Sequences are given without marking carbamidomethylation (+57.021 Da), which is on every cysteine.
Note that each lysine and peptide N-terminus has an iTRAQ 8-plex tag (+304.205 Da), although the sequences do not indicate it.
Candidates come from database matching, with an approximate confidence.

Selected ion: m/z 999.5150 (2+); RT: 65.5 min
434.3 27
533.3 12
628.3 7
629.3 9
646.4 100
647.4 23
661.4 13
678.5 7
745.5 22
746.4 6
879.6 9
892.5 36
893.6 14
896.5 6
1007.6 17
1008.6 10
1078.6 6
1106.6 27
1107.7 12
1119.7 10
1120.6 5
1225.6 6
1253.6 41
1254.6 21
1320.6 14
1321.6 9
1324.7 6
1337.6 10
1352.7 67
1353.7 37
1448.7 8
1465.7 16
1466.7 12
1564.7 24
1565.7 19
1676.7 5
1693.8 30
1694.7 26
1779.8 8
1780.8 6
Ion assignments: 646.4 = y6+, 1352.7 = b8+, 1253.6 = b7+, 1353.7 = b8+ iso1, 892.5 = y8+, 1106.6 = b6+, 434.3 = b1+, 1564.7 = y13+, 647.4 = y6+ iso1, 745.5 = y7+, 1254.6 = b7+ iso1, 1565.7 = y13+ iso1, 1007.6 = b5+, 1465.7 = y12+, 893.6 = y8+ iso1, 1320.6 = y11-NH3+, 661.4 = b3+, 533.3 = b2+, 1466.7 = y12+ iso1, 1107.7 = b6+ iso1, 1008.6 = b5+ iso1, 1337.6 = y11+, 1119.7 = y10+, 879.6 = b4+, 1321.6 = y11-NH3+ iso1, 629.3 = y6-NH3+, 1448.7 = y12-NH3+, 628.3 = y6-H2O+, 746.4 = y7+ iso1, 1324.7 = a8+, 1078.6 = a6+, 1225.6 = a7+, 1120.6 = y10+ iso1
Sequences that fit:
  EVQW(+31.99)QVFVPSAESR	probable
Modifications: dioxidation on W4 | Monoisotopic mass: 1997.0161 Da | Share of listed intensity explained: 88% | Bond coverage: 8 of 13 | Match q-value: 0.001 | Source protein: Nischarin (Nisch, Q4G017) | Location: 1464-1477 | Observed mass: 1997.015 Da

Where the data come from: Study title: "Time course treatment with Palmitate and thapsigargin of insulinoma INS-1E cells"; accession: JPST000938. The analysed material came from Rattus rattus. Cleaved with trypsin. Peptides were fragmented with CID and the spectra were recorded on LTQ Orbitrap Velos. Fragment m/z values are accurate only to about 0.5.